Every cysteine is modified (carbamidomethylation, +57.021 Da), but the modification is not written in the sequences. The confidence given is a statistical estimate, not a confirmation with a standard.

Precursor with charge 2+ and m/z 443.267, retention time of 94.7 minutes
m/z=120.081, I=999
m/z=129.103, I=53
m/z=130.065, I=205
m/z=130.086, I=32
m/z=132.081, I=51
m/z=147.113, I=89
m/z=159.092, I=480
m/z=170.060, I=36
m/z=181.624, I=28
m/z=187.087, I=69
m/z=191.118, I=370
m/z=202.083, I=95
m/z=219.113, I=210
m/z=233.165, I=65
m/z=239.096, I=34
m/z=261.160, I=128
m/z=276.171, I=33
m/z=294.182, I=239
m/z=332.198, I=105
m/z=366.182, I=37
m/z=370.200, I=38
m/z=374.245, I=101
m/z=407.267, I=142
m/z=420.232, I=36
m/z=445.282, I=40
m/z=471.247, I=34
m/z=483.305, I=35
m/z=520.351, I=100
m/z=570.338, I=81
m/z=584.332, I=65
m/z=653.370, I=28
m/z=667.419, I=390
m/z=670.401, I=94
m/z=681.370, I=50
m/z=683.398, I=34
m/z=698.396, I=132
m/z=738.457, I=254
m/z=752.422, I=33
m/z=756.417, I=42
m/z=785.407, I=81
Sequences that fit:
  FAFLLFK	secure, 99%
Mods: none | Formula: C48H68N8O8 | Theoretical neutral mass: 884.5160 Da | Matched intensity: 66% | Cleavages seen: 6 of 6 | Source protein: Large ribosomal subunit protein mL38 (Mrpl38, A0A3L7HA03) | Residues: 268-274
Identified fragments:
m/z=120.081, I=999 = Imm-F
m/z=129.103, I=53 = y1-H2O
m/z=130.065, I=205 = ?
m/z=130.086, I=32 = y1-NH3
m/z=132.081, I=51 = ?
m/z=147.113, I=89 = y1
m/z=159.092, I=480 = ?
m/z=170.060, I=36 = ?
m/z=181.624, I=28 = ?
m/z=187.087, I=69 = ?
m/z=191.118, I=370 = a2
m/z=202.083, I=95 = ?
m/z=219.113, I=210 = b2
m/z=233.165, I=65 = internal-FL-CO
m/z=239.096, I=34 = ?
m/z=261.160, I=128 = internal-FL
m/z=276.171, I=33 = y2-H2O
m/z=294.182, I=239 = y2
m/z=332.198, I=105 = internal-AFL
m/z=366.182, I=37 = b3
m/z=370.200, I=38 = ?
m/z=374.245, I=101 = internal-FLL
m/z=407.267, I=142 = y3
m/z=420.232, I=36 = ?
m/z=445.282, I=40 = internal-AFLL
m/z=471.247, I=34 = ?
m/z=483.305, I=35 = ?
m/z=520.351, I=100 = y4
m/z=570.338, I=81 = ?
m/z=584.332, I=65 = ?
m/z=653.370, I=28 = ?
m/z=667.419, I=390 = y5
m/z=670.401, I=94 = ?
m/z=681.370, I=50 = ?
m/z=683.398, I=34 = ?
m/z=698.396, I=132 = ?
m/z=738.457, I=254 = y6
m/z=752.422, I=33 = ?
m/z=756.417, I=42 = ?
m/z=785.407, I=81 = ?

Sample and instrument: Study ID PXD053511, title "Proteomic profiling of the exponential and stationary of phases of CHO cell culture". organism=Cricetulus griseus. Experimental condition: strain: CHO-K1GS (non-antibody producing); material: cell pellet; medium: CD FortiCHO with 4 mM L-glutamine; treatment: cycloheximide before harvest; dose: 100 µg/ml for 5 min; time: 96 h (exponential phase). The digestion used trypsin. Fragment spectra were generated by HCD and measured on Orbitrap Eclipse.